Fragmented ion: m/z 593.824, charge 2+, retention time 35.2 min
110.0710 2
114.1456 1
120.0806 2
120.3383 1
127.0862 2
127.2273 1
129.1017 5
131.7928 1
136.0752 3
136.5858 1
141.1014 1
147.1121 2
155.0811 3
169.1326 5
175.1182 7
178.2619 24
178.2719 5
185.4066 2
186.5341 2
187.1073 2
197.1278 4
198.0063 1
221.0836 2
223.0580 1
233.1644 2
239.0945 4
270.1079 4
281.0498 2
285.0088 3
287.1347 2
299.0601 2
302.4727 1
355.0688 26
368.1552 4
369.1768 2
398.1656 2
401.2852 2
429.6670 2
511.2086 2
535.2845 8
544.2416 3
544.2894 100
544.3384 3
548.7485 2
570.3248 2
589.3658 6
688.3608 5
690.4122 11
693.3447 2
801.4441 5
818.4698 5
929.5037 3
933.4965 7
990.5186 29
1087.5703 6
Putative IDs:
* VPGDQTSTIIR, probability 99%
Elemental formula: C50H87N15O18
Calculated monoisotopic mass: 1185.6354 Da
Matched intensity: 62%
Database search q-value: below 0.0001
Protein: Tenascin (TNC, A0A096P0R9)
Protein positions: 670-680
Stretches of unproven order: S7-T8
Peak assignments:
110.0710 2 n/a
114.1456 1 n/a
120.0806 2 n/a
120.3383 1 n/a
127.0862 2 int(PG-CO)
127.2273 1 n/a
129.1017 5 n/a
131.7928 1 n/a
136.0752 3 n/a
136.5858 1 n/a
141.1014 1 n/a
147.1121 2 n/a
155.0811 3 int(PG)
169.1326 5 a2
175.1182 7 y1
178.2619 24 n/a
178.2719 5 n/a
185.4066 2 n/a
186.5341 2 n/a
187.1073 2 n/a
197.1278 4 b2
198.0063 1 n/a
221.0836 2 n/a
223.0580 1 n/a
233.1644 2 n/a
239.0945 4 n/a
270.1079 4 int(PGD)
281.0498 2 n/a
285.0088 3 n/a
287.1347 2 n/a
299.0601 2 n/a
302.4727 1 n/a
355.0688 26 n/a
368.1552 4 n/a
369.1768 2 b4
398.1656 2 int(PGDQ)
401.2852 2 y3
429.6670 2 n/a
511.2086 2 n/a
535.2845 8 y10-H2O++
544.2416 3 n/a
544.2894 100 y10++
544.3384 3 n/a
548.7485 2 n/a
570.3248 2 n/a
589.3658 6 y5
688.3608 5 n/a
690.4122 11 y6
693.3447 2 n/a
801.4441 5 y7-NH3
818.4698 5 y7
929.5037 3 n/a
933.4965 7 y8
990.5186 29 y9
1087.5703 6 y10

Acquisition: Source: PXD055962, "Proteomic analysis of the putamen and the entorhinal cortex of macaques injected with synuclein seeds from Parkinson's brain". Sample details: organism: Papio (baboon). Proteolysis: trypsin. The fragmentation method was HCD, and the measurements were made on Orbitrap Fusion Lumos.